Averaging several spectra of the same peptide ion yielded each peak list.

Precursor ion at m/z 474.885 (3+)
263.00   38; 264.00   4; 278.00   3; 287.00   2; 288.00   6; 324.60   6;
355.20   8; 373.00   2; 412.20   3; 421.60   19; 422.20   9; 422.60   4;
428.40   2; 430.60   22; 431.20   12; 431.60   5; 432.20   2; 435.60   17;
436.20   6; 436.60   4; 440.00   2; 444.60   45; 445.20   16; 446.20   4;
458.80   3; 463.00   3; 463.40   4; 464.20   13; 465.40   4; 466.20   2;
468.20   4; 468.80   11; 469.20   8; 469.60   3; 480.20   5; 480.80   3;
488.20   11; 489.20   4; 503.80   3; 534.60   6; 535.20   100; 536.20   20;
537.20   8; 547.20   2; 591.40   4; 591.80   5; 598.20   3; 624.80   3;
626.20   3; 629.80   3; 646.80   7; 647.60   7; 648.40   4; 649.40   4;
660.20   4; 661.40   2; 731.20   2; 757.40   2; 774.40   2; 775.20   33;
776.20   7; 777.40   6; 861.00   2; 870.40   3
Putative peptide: VEC[Carbamidomethyl]VGDDIAWMK
Reliability: near certain, 99%
Modified residues: carbamidomethylation on C3; Theoretical neutral mass: 1421.6319 Da; Bonds covered: 5 of 11; Order not fixed by the main ion series: V1-V4, G5-D6, W10-K12
Interpreted peaks:
| m/z | ion |
|---|---|
| 535.20 | y4 |
| 444.60 | b8^2+ |
| 775.20 | b7 |
| 430.60 | y7-18^2+ |
| 536.20 | y4 isotope |
| 435.60 | b8-18^2+ |
| 464.20 | y3 |
| 488.20 | b4 |
| 469.20 | prec-18^3+ |
| 776.20 | b7 isotope |
| 489.20 | b4 isotope |
| 465.40 | y3 isotope |
| 660.20 | b6 |

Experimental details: The sample comes from Danio rerio. Fragment ions were generated by CID. Low-resolution MS/MS; allow 0.5 m/z on fragment masses.